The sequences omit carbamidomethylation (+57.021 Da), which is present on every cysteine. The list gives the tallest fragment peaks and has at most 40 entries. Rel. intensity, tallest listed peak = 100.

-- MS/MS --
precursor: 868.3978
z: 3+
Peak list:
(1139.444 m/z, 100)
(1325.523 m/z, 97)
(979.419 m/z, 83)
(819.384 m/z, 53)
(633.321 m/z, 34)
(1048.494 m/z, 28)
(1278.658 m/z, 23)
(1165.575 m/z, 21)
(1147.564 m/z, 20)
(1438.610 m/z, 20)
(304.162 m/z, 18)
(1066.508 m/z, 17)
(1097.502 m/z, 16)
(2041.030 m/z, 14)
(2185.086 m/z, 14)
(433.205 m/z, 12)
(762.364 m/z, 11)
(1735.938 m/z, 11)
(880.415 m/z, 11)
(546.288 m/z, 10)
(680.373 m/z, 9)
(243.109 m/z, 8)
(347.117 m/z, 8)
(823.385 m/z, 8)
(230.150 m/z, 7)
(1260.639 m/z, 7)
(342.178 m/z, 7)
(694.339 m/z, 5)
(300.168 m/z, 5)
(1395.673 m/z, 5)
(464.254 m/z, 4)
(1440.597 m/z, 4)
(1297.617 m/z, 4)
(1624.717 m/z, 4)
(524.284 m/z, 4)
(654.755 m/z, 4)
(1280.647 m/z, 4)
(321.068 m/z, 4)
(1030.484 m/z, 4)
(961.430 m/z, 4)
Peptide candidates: {"TKYATEEGVSVIWCCGESLEER": "very high"}
Modified residues: only the fixed ones; Theoretical neutral mass: 2602.1680 Da; Precursor error: +1.4 ppm; Matched intensity: 84%; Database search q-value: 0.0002; Protein: Triosephosphate isomerase (BJF96_g1677, A0A2J8EY50); Protein positions: 112-133; Neutral mass: 2602.172 Da
Peak assignments: 230.150 [b2] | 304.162 [y2] | 321.068 [internal CC] | 347.117 [internal WC] | 433.205 [y3] | 464.254 [b4] | 546.288 [y4] | 633.321 [y5] | 654.755 [y10-NH3²⁺] | 694.339 [b6] | 762.364 [y6] | 819.384 [y7] | 823.385 [b7] | 880.415 [b8] | 979.419 [y8] | 1048.494 [b10-H2O] | 1066.508 [b10] | 1139.444 [y9] | 1147.564 [b11-H2O] | 1165.575 [b11] | 1260.639 [b12-H2O] | 1278.658 [b12] | 1325.523 [y10] | 1438.610 [y11] | 1624.717 [y13]

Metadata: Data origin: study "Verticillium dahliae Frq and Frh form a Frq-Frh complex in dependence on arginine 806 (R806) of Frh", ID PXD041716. Sample from Verticillium dahliae JR2. Experimental condition: strain: JR2; material: mycelium; medium: simulated xylem medium; time: 2 days; extract: GFP pull-down eluate. Proteins were proteolysed with trypsin. Measurements were performed with Q Exactive HF as the instrument. Note that fragments of known charge are reported as if singly charged.